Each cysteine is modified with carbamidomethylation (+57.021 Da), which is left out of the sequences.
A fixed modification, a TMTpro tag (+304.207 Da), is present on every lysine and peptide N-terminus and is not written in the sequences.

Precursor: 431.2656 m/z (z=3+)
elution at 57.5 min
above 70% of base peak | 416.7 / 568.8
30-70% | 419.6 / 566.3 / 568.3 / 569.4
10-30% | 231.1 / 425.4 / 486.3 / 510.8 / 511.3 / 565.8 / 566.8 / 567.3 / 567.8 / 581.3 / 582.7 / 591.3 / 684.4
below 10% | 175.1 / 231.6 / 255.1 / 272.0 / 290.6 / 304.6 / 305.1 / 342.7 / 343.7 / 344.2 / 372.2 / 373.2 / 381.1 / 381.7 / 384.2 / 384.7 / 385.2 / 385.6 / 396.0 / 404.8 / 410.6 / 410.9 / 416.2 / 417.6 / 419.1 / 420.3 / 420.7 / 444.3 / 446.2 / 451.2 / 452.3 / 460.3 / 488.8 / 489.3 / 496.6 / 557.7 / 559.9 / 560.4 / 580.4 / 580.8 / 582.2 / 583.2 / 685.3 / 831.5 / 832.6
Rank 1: RFPTLTPR 99%
Modifications: only the fixed ones | Precursor mass error: +1.3 ppm | Matched intensity: 33% | Bond coverage: 6 of 7 | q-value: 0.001 | Protein match: Monomeric sarcosine oxidase (soxA, A0A291Q364) | Organism: Streptomyces formicae
Peak identities:
m/z 175.1: y1
m/z 272.0: y2
m/z 373.2: y3
m/z 486.3: y4
m/z 684.4: y6
m/z 342.7: y6++
m/z 831.5: y7
m/z 416.7: y7++
m/z 231.1: b1++
m/z 304.6: b2++
m/z 460.3: b5++
m/z 510.8: b6++
m/z 591.3: b2-NH3
m/z 580.4: a2
m/z 425.4: p-H2O+++
m/z 685.3: y6 isotope
m/z 832.6: y7 isotope

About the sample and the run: The sample was prepared from Streptomyces formicae. Experimental condition: material: whole-cell biomass; medium: SFM agar; time: 5 days growth. Digestion enzyme: trypsin. Data were collected with CID fragmentation on Orbitrap Eclipse. Expect fragment mass errors of up to 0.5 m/z.